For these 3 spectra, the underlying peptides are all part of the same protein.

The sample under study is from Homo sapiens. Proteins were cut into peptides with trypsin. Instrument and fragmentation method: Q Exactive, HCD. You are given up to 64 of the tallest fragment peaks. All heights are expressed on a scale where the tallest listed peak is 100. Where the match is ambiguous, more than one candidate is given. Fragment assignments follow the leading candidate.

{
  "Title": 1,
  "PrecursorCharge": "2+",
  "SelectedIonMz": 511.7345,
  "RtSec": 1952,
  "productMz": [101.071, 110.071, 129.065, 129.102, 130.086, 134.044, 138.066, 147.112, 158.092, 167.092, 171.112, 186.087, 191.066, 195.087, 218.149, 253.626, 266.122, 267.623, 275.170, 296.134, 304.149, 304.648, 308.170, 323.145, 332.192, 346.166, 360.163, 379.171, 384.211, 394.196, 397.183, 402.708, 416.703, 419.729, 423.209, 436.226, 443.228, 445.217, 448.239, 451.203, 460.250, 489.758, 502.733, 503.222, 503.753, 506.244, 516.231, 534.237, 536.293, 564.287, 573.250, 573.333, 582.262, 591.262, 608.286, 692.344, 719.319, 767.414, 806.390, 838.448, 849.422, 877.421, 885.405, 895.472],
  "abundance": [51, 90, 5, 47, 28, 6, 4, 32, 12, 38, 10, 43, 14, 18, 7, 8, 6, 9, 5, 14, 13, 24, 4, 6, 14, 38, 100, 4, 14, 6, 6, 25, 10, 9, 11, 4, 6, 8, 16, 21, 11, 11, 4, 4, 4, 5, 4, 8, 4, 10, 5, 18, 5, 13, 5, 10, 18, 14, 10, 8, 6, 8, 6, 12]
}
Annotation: y1+ 134.044, y2+ 191.066, y3+ 304.149, y9+ 885.405, b2+ 195.087, b3+ 296.134, b4+ 397.183, b5+ 534.237, b5++ 267.623, b6+ 591.262, b7+ 719.319, b7++ 360.163, b8++ 416.703, b9++ 445.217, b4-H2O+ 379.171, b5-H2O+ 516.231, b6-H2O+ 573.250, a2+ 167.092, a5+ 506.244, parent-H2O++ 502.733, parent-NH3++ 503.222, GQ-CO internal 158.092, IG internal 171.112, GQ internal 186.087, HGQ internal 323.145, HGQI internal 436.226, Q immonium 101.071, H immonium 110.071
Rank 1: HGTTHGQIGD
ID confidence: 99%

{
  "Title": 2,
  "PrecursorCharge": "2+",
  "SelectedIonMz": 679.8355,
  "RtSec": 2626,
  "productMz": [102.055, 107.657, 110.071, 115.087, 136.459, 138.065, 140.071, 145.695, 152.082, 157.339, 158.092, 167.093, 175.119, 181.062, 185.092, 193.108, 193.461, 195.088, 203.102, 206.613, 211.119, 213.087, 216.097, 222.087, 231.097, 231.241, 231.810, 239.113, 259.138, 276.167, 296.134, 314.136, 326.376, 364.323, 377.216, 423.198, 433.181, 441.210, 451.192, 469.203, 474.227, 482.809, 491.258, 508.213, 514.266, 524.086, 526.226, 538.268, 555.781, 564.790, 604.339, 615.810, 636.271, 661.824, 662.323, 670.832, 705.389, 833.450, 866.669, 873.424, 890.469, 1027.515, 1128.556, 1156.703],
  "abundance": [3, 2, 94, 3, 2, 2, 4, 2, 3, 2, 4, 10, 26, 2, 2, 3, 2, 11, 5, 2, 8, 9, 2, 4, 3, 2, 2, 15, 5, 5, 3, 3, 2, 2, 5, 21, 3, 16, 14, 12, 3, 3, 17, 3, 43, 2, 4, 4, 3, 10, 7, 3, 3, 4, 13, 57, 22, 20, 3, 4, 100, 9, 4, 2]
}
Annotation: y1+ 175.119, y2+ 276.167, y3+ 377.216, y4+ 491.258, y5+ 604.339, y6+ 705.389, y7+ 833.450, y8+ 890.469, y9+ 1027.515, y9++ 514.266, y10++ 564.790, b2+ 231.097, b4+ 469.203, b5+ 526.226, y1-NH3+ 158.092, y2-NH3+ 259.138, y4-NH3+ 474.227, y10-H2O++ 555.781, b2-H2O+ 213.087, b3-H2O+ 314.136, b4-H2O+ 451.192, b5-H2O+ 508.213, b6-H2O+ 636.271, a1+ 102.055, a2+ 203.102, a4+ 441.210, parent-H2O++ 670.832, HG-CO internal 167.093, HG internal 195.088, TH-CO internal 211.119, NT internal 216.097, TH internal 239.113, THG internal 296.134, H immonium 110.071
Rank 1: ETTHGQTINTTR
ID confidence: 99%

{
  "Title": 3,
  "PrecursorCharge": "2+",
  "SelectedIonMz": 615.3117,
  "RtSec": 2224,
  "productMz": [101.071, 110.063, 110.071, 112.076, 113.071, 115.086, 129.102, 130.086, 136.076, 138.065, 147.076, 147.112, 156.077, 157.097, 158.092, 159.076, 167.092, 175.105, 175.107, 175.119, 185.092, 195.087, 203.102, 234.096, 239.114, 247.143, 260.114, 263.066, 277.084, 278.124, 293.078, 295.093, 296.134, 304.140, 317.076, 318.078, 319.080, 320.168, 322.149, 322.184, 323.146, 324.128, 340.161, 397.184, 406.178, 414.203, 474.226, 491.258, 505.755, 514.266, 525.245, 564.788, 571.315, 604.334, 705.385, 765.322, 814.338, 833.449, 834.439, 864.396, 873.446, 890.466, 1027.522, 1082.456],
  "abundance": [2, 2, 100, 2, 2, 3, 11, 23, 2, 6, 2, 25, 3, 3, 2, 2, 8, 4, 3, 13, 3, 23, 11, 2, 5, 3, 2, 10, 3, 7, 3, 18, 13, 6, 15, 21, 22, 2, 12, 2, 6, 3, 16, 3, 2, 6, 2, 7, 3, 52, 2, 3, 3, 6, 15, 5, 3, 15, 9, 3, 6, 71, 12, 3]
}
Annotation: y1+ 175.119, y4+ 491.258, y5+ 604.334, y6+ 705.385, y7+ 833.449, y8+ 890.466, y9+ 1027.522, y9++ 514.266, y10++ 564.788, b2+ 203.102, b3+ 340.161, b4+ 397.184, b5+ 525.245, y1-NH3+ 158.092, y4-NH3+ 474.226, y8-NH3+ 873.446, y9-NH3++ 505.755, b2-H2O+ 185.092, b3-H2O+ 322.149, a2+ 175.107, HG-CO internal 167.092, HG internal 195.087, TH internal 239.114, THG-H2O internal 278.124, THG internal 296.134, HGQ internal 323.146, Q immonium 101.071, H immonium 110.071
Rank 1: TTHGQTINTTR
ID confidence: 99%

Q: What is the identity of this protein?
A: Filaggrin-2 (FLG2, Q5D862).